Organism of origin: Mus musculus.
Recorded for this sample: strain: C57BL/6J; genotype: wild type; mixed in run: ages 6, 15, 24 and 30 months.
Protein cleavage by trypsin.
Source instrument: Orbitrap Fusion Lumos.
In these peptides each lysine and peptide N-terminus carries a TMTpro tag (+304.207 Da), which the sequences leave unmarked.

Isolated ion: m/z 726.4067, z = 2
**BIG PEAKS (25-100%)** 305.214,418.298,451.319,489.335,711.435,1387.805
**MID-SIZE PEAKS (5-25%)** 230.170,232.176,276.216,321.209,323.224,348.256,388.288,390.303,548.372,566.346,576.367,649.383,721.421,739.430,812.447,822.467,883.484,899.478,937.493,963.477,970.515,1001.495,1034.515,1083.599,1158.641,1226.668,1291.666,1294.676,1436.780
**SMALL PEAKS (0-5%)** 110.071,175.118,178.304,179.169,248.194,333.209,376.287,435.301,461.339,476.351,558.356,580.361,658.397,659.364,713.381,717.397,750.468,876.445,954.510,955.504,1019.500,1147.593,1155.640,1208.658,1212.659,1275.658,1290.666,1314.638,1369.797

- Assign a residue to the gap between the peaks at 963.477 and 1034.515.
  Taking the difference yields 71.038, in agreement with alanine (A), residue mass 71.037.

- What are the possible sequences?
  LASYM(ox)DK (prob. 99%)

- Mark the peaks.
  451.319	y(1)
566.346	y(2)
713.381	y(3)
876.445	y(4)
963.477	y(5)
1034.515	y(6)
418.298	b(1)
489.335	b(2)
576.367	b(3)
739.430	b(4)
1001.495	b(6)
649.383	y(3)-CH4SO
812.447	y(4)-CH4SO
899.478	y(5)-CH4SO
970.515	y(6)-CH4SO
558.356	b(3)-H2O
721.421	b(4)-H2O
822.467	b(5)-CH4SO
937.493	b(6)-CH4SO
390.303	a(1)
461.339	a(2)
548.372	a(3)
711.435	a(4)
717.397	precursor-H2O(2+)
305.214	cleaved tag